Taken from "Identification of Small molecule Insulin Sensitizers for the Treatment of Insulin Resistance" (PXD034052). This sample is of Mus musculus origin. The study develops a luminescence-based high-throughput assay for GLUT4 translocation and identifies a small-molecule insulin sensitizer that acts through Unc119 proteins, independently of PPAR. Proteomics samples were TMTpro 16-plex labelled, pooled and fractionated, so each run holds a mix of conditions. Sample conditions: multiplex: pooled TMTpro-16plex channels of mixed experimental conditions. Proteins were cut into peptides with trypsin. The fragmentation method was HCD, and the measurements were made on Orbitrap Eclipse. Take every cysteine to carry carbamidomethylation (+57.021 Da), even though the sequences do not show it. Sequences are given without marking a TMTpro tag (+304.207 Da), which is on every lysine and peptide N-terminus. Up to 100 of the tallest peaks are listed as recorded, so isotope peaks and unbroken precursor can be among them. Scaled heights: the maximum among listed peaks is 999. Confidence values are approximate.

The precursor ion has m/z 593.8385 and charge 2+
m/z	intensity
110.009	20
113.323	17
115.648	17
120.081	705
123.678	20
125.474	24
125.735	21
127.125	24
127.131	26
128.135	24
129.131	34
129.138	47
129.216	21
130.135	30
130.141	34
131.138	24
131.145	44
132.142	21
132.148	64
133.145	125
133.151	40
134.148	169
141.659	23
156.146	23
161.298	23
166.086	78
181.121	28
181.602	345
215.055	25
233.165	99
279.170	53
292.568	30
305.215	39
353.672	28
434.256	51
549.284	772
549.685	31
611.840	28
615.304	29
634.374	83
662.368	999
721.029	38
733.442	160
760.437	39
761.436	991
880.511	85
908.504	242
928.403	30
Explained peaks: 120.081 (F immonium) | 127.125 (reporter ion) | 127.131 (reporter ion) | 128.135 (reporter ion) | 129.131 (reporter ion) | 129.138 (reporter ion) | 130.135 (reporter ion) | 130.141 (reporter ion) | 131.138 (reporter ion) | 131.145 (reporter ion) | 132.142 (reporter ion) | 132.148 (reporter ion) | 133.145 (reporter ion) | 133.151 (reporter ion) | 134.148 (reporter ion) | 166.086 (y1) | 279.170 (y2) | 305.215 (cleaved tag) | 434.256 (b1) | 549.284 (b2) | 634.374 (a3) | 662.368 (b3) | 733.442 (a4) | 761.436 (b4) | 880.511 (a5) | 908.504 (b5)
Match: EDLVFIF
Confidence in the match: near certain, 99%
Close rivals: n/a
Theoretical neutral mass: 1185.6606 Da | Explained intensity: 84% | Backbone bonds with an ion: 6 of 6 | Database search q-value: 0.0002 | Measured neutral mass: 1185.662 Da